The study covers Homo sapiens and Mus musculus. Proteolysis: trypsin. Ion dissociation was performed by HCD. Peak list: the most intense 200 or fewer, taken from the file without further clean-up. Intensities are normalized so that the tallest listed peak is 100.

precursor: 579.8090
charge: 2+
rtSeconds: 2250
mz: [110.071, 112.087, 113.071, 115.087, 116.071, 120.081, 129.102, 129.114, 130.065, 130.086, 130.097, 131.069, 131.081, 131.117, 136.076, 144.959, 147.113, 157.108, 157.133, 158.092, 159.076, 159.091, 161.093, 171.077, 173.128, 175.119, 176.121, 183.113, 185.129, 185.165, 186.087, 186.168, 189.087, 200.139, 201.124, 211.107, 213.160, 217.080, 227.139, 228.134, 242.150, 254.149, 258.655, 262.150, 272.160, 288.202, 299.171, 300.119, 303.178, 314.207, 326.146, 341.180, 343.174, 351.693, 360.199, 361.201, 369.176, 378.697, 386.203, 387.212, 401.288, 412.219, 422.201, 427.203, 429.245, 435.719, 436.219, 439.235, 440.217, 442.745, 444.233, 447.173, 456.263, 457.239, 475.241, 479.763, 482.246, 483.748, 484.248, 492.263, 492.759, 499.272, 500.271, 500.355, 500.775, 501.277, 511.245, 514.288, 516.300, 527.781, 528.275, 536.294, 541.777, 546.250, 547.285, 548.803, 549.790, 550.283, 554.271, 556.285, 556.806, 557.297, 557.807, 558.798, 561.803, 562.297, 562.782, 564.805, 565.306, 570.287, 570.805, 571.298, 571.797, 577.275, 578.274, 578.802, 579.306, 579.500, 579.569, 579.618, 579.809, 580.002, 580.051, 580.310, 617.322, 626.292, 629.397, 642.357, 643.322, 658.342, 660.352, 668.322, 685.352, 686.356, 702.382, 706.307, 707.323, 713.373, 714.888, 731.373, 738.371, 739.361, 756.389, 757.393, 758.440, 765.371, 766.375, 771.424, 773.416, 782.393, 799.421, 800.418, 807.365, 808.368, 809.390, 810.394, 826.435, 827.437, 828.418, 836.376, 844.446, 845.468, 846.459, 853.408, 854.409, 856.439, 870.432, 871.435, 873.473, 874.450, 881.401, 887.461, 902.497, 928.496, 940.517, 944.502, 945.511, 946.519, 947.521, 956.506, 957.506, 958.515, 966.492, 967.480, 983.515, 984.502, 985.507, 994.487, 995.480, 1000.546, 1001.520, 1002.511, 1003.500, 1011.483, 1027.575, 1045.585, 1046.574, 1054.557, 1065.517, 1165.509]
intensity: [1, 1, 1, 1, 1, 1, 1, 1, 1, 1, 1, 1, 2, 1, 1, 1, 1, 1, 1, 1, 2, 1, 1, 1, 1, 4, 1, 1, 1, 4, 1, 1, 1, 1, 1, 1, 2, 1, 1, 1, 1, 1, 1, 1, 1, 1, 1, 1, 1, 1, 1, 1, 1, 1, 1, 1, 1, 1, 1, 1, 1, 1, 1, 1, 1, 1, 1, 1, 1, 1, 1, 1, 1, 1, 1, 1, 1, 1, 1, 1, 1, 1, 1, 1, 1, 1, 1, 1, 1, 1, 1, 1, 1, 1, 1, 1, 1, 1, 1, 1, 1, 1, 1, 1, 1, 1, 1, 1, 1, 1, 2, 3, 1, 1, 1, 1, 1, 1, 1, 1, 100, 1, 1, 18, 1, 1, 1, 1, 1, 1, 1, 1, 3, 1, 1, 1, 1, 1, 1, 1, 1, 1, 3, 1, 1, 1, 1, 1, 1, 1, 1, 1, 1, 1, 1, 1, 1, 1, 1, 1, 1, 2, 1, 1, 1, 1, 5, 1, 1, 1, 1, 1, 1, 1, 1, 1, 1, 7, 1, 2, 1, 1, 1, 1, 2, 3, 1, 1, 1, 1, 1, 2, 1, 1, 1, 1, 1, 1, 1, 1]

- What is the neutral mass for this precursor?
  Computed: 1157.603 Da. Method: (m/z − 1.00728) × 2.

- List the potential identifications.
  * SALNAWRGQR 99%

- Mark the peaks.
  p^2 (579.809); p^2 13C (580.310); y7-17 (870.432); y1 (175.119); y6-17 (756.389); y5-17 (685.352); b9 (984.502); p-17^2 (571.298); a2 (131.081); b2 (159.076); y8-17 (983.515); p-18^2 (570.805); a9 (956.506); y3 (360.199); y4-17 (499.272); b3 (272.160); internal LN (228.134); y7-17 13C (871.435); y8-17^2 (492.263); y8^2 (500.775); b7 (799.421); imm R-17 (112.087); b5 (457.239); y7-17^2 (435.719); b9-18 (966.492); b4 (386.203); y7 (887.461); y6^2 (387.212); b9 13C (985.507); y1-17 (158.092); p-17^2 13C (571.797); y7^2 (444.233); b5-17 (440.217); y9^2 (536.294); y6-17 13C (757.393); internal ALN (299.171); internal AL-28 (157.133); b8 (856.439); y5^2 (351.693); y6 (773.416); y5 (702.382); y5-17 13C (686.356); b9-18^2 (483.748); imm W (159.091); a9 13C (957.506); y3-17 (343.174); internal NA (186.087); b3-18 (254.149); b4-17 (369.176); y8^2 13C (501.277); internal AL (185.129); b6 (643.322); y8 (1000.546); y4 (516.300); internal LN-28 (200.139); y9-17 (1054.557); y2 (303.178); a5 (429.245); b7-17 (782.393); b9-17 (967.480); y7-17^2 13C (436.219); y1-18 (157.108); y4-17 13C (500.271); y6-17^2 (378.697); a7 (771.424); y9-17^2 (527.781); b6-17 (626.292); b7 13C (800.418); y1 13C (176.121); b9-18^2 13C (484.248); imm R (129.114); b5-18 (439.235); a9 13C2 (958.515); y3 13C (361.201)

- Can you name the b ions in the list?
  b2, b3, b4, b5, b6, b7, b8 and b9.

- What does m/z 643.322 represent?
  Identity of m/z 643.322: b6 - the first 6 residues (SALNAW), charge 1+.

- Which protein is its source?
  Fructose-bisphosphate aldolase C (ALDOC, P09972, Homo sapiens), residues 309 to 318 (other genes whose proteins hold it: 1).